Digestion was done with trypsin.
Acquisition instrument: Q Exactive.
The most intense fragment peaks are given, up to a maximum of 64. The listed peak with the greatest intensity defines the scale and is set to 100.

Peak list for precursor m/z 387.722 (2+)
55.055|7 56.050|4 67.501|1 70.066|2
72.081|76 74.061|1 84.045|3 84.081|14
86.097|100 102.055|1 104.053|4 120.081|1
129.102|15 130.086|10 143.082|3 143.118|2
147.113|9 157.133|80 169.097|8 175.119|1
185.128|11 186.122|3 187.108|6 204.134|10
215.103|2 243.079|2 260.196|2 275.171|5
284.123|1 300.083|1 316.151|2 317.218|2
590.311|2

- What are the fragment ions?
  147.113: y1 +K
204.134: y2 +G
275.171: y3 +A
590.311: y6 +SDI
185.128: b2 +AL
129.102: y1-H2O
130.086: y1-NH3
186.122: y2-H2O
187.108: y2-NH3
157.133: a2
316.151: int LSD
84.081: immonium K-NH3
86.097: immonium L/I

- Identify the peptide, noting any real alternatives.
  ALSDIAGK
P(correct): 98%

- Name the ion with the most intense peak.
  It is immonium L/I at m/z 86.097: the immonium ion of leucine or isoleucine.

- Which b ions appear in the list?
  b2.

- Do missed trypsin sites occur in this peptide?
  No site was missed.